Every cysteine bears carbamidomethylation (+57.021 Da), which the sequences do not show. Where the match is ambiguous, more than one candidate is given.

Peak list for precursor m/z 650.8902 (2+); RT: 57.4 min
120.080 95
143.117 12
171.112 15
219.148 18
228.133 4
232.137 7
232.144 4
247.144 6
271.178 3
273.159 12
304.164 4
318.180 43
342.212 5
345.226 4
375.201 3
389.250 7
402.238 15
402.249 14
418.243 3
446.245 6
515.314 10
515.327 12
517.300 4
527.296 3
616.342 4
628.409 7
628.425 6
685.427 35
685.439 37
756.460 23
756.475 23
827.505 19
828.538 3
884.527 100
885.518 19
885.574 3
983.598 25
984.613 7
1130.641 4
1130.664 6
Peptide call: GLFVGAAGLIGLGR
ID confidence: 95%
Other candidates: GLFVGAAGLLGLGR - 5%
Molecular formula: C60H101N17O15
Backbone bonds with an ion: 11 of 13
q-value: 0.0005
Precursor neutral mass: 1299.766 Da
Interpreted peaks for the leading candidate: 120.080 Imm-F, 143.117 a2, 171.112 b2, 219.148 internal-FV-CO, 228.133 internal-VGA, 232.144 y2, 247.144 internal-FV, 304.164 internal-FVG, 318.180 b3, 345.226 y3, 375.201 internal-FVGA, 402.249 y4, 515.327 y5, 527.296 b6-H2O, 616.342 b7, 628.409 y6, 685.439 y7, 756.475 y8, 827.505 y9, 884.527 y10, 885.518 y10 13C, 983.598 y11, 984.613 y11 13C, 1130.664 y12

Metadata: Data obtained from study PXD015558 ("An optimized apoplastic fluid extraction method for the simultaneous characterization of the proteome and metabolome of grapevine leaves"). The sample analysed here came from Vitis vinifera. Recorded for this sample: material: leaf apoplastic fluid; extract: apoplastic proteins, methanol/ammonium acetate precipitated, in-gel trypsin digest. Digestion: trypsin. Which instrument? TripleTOF 6600.